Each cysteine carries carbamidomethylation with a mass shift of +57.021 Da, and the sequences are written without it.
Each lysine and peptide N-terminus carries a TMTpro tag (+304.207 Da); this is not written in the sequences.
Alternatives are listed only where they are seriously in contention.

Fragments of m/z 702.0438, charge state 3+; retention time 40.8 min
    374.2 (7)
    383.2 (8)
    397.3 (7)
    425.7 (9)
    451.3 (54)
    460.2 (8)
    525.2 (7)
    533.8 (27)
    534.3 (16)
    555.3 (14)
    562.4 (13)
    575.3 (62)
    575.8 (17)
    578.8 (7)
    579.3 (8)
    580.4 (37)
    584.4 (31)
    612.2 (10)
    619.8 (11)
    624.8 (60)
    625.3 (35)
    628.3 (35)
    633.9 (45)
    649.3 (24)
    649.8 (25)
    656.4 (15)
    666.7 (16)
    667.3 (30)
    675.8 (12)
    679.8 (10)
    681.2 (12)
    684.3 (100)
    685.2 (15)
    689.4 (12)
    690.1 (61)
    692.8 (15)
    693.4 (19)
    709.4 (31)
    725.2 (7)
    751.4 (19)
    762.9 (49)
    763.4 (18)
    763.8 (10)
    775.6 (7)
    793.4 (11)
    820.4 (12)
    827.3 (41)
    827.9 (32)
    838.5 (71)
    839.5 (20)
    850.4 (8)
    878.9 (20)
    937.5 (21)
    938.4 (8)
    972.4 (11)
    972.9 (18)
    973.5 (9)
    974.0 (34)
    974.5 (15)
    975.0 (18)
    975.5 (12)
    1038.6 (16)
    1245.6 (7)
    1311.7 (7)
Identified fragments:
* 451.3 = y1 +K
* 580.4 = y2 +E
* 709.4 = y3 +E
* 838.5 = y4 +E
* 1038.6 = y6 +TV
* 1311.7 = y9 +GSE
* 725.2 = y10(2+) +H
* 555.3 = b2 +LH
* 793.4 = b4 +TH
* 397.3 = b4(2+)
* 850.4 = b5 +G
* 425.7 = b5(2+)
* 533.8 = b7(2+) +SE
* 633.9 = b9(2+) +TV
* 762.9 = b11(2+) +EE
* 827.3 = b12(2+) +E
* 562.4 = y2-H2O
* 820.4 = y4-H2O
* 624.8 = b9-H2O(2+)
* 689.4 = b10-H2O(2+)
* 575.3 = b8-H2O(2+) or y7-H2O(2+)
* 584.4 = y7(2+) or b8(2+)
* 628.3 = y8(2+) or a3
* 656.4 = b3 or y9(2+)
* 937.5 = y5 or b6
* 839.5 = y4 M+1
Peptide call: LHTHGSETVEEEK, probability 0.99
Mods: only the fixed ones
Theoretical neutral mass: 2103.1093 Da
Error: +0.1 ppm
Intensity explained: 50%
Bond coverage: 9 of 12
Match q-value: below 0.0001
Precursor neutral mass: 2103.110 Da
Residues whose order the peaks leave open: L1-H2, S6-E7, T8-V9

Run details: The sample under study is from Streptomyces formicae. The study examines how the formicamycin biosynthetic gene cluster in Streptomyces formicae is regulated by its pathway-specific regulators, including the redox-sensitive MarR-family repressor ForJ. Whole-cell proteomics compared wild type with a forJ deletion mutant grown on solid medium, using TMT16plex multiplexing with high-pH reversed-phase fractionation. Recorded for this sample: material: whole-cell biomass; medium: SFM agar; time: 5 days growth. Digestion was done with trypsin. MS instrument: Orbitrap Eclipse | fragmentation: CID. Fragment m/z values are accurate only to about 0.5.